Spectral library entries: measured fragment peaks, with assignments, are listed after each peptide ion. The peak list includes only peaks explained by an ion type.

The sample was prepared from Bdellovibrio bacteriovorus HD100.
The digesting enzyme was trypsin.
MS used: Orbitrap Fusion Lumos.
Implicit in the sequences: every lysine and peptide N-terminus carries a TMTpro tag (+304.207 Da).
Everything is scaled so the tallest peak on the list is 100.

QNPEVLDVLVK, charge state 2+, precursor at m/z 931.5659
> 433.27 = 65 = b1
> 451.32 = 100 = y1
> 547.32 = 81 = b2
> 550.39 = 29 = y2
> 773.41 = 31 = b4
> 1100.59 = 31 = b7
Chance of being right: 99%